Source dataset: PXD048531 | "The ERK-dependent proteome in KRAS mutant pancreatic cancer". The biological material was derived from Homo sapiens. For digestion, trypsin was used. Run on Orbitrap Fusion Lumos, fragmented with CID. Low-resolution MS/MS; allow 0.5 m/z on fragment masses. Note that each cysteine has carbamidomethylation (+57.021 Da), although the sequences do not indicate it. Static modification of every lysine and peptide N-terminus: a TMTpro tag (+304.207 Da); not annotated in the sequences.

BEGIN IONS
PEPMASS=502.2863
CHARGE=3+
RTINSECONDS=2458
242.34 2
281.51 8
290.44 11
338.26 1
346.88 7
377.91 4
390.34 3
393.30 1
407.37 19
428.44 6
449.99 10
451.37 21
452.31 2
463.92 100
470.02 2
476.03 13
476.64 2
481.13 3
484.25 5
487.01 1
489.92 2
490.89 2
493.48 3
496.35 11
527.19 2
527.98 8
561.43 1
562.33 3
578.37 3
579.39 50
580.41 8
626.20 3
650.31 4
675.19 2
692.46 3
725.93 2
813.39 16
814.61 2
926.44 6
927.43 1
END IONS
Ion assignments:
ion	m/z
y1 +K	451.37
y2 +Q	579.39
y2^2	290.44
y3 +I	692.46
y3^2	346.88
y4^2 +Y	428.44
b3 +CGQ	650.31
b4 +Y	813.39
b4^2	407.37
b5 +I	926.44
b5^2	463.92
b6^2 +Q	527.98
y2-17	562.33
p-18^3	496.35
y1 13C	452.31
y2 13C	580.41
b5 13C	927.43
Potential peptides:
1. CGQYIQK: 98%
Theoretical neutral mass: 1503.8365 Da
Bond coverage: 4 of 6